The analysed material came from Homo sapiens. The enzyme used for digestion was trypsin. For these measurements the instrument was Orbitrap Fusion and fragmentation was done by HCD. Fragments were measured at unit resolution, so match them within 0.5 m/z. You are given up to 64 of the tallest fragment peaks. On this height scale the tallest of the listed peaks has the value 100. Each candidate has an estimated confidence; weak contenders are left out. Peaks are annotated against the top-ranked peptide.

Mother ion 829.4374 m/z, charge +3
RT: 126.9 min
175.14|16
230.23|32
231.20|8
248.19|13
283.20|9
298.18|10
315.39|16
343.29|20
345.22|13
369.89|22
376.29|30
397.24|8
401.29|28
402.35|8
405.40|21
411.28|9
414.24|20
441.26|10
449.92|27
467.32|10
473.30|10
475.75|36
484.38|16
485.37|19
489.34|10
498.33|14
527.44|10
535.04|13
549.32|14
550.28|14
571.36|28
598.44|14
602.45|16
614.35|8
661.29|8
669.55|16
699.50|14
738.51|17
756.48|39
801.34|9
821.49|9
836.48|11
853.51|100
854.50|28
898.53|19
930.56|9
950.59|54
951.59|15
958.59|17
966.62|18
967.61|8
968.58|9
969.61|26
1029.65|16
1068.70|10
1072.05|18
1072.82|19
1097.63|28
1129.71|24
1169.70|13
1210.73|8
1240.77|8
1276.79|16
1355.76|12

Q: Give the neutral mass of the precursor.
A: Neutral mass: 2485.290 Da; formula: (m/z − 1.00728) × 3.

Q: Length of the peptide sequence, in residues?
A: 20 residues in total.

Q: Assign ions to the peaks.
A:
y8 853.51
b7 950.59
y7 756.48
b7++ 475.75
b2 401.29
y8 iso1 854.50
y5 571.36
b8 1097.63
y10 1129.71
y9 966.62
y7-H2O 738.51
b15++ 958.59
y11 1276.79
y1 175.14
b7 iso1 951.59
b3 498.33
y6 699.50
y3 345.22
y8-NH3 836.48
b6 821.49
b2 iso1 402.35
b9 1210.73
y9 iso1 967.61

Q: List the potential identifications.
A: [TMT6plex]-GNPPPEEFLFYLPGQPEGIR (confidence 99%)

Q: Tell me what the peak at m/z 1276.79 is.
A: The identity of the m/z 1276.79 peak is y11: the last 11 residues (FYLPGQPEGIR), charge 1+.